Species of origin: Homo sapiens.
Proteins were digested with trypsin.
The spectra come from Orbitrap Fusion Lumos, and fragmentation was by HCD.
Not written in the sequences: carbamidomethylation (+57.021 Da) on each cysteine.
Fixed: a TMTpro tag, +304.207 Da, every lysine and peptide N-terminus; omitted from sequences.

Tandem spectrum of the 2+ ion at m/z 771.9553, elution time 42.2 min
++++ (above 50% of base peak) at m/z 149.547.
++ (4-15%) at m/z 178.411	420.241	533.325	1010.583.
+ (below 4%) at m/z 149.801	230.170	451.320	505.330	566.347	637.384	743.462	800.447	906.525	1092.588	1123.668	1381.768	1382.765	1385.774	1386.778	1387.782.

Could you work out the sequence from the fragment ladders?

The precursor's neutral mass is 1541.896 Da, given m/z 771.9553 and charge 2+.

With water plus a proton (19.018) as the starting point, the y ladder from the C-terminus reads:
y1 451.320: +432.302 = K(+304.21)
y2 566.347: +115.027 = D
y3 637.384: +71.037 = A
y4 800.447: +163.063 = Y
y6 1010.583: +210.136 = maybe L/I + P; order not shown
y7 1123.668: +113.085 = L/I
Remainder from the last y ion to MH+: 419.24 = D with the terminal +304.21

b fragments, read from the N-terminus, starting with one proton (1.007):
b1 420.241: +419.234 = D with the terminal +304.21
b2 533.325: +113.084 = L/I
b4 743.462: +210.137 = maybe L/I + P; order not shown
b5 906.525: +163.063 = Y
b? 1092.588: +186.063 = maybe W, or A + D, or E + G; order not shown
Delta (MH+ - H2O - last b): 432.30 = K(+304.21)

These singly charged ions give only part of the sequence: DL{210.137}YADK. L stands for leucine or isoleucine, which have the same mass.

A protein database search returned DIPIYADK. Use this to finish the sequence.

210.137: PI, 210.137 by calculation
Whole peptide: calculated 1541.895 Da, measured 1541.896.

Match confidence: high, 99%
Annotated peaks: 451.32 y1, 566.35 y2, 637.38 y3, 800.45 y4, 1010.58 y6, 1123.67 y7, 420.24 b1, 533.33 b2, 743.46 b4, 906.53 b5, 1092.59 b7, 505.33 a2